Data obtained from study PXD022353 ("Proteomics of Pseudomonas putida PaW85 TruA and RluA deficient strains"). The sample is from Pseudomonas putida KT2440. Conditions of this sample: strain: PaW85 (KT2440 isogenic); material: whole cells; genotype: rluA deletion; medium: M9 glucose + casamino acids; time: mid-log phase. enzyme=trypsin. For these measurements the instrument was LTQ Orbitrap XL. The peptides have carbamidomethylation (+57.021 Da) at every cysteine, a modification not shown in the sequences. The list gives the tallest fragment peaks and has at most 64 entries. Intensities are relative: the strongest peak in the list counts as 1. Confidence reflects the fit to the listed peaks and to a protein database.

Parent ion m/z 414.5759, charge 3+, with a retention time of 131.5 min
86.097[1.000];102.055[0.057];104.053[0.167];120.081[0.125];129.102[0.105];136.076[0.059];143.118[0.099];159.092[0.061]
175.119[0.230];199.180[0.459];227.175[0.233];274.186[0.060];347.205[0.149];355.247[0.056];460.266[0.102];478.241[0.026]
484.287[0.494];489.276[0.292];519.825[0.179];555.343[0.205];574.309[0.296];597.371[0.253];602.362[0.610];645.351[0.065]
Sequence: RVVELANWVR [secure]
Calculated monoisotopic mass: 1240.7040 Da
Precursor mass error: +1.5 ppm
Explained intensity: 52%
Bonds covered: 7 of 9
Protein: Phosphonate dehydrogenase (ptxD, Q88HI1)
Peak annotations:
  86.097 imm L/I
  102.055 imm E
  120.081 b2-NH3^2+
  159.092 imm W
  175.119 y1
  274.186 y2
  355.247 b3
  460.266 y3
  484.287 b4
  574.309 y4
  597.371 b5
  645.351 y5